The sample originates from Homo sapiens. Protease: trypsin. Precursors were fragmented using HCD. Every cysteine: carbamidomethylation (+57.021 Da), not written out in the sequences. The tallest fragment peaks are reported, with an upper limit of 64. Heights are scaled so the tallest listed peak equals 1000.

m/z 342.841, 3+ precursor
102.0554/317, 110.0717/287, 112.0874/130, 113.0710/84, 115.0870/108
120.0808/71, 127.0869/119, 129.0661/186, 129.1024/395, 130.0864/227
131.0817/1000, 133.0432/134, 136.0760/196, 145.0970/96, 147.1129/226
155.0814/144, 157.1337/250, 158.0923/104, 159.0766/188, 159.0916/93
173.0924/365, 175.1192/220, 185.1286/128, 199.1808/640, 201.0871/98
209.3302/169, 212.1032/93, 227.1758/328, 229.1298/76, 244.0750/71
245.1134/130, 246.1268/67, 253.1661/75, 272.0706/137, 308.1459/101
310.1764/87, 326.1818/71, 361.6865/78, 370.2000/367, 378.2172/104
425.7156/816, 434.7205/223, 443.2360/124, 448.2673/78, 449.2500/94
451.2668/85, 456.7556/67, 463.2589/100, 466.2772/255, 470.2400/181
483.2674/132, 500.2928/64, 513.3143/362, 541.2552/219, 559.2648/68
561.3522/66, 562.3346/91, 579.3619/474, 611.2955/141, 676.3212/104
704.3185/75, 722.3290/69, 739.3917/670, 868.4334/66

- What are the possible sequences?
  {"SAQ[+0.9840]CLRYK": 0.99}

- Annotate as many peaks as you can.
  Imm-R-17 at 112.0874 | y1-18 at 129.1024 | y1-17 at 130.0864 | a2 at 131.0817 | Imm-C(cam) at 133.0432 | Imm-Y at 136.0760 | y1 at 147.1129 | b2 at 159.0766 | y2 at 310.1764 | y5-17(2+) at 361.6865 | y5(2+) at 370.2000 | y6(2+) at 434.7205 | y3-18 at 448.2673 | y3-17 at 449.2500 | y3 at 466.2772 | y7(2+) at 470.2400 | internal-Q[+0.9840]CLR at 559.2648 | y4-18 at 561.3522 | y4-17 at 562.3346 | y4 at 579.3619 | y5 at 739.3917 | y6 at 868.4334

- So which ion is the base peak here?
  The ion at m/z 131.0817 is a2, corresponding to the first 2 residues (SA), charge 1+, minus CO.

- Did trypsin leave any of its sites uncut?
  Number missed: 1, directly after R6.

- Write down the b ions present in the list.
  b2.

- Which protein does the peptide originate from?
  Antileukoproteinase (SLPI, P03973), residues 40 to 47.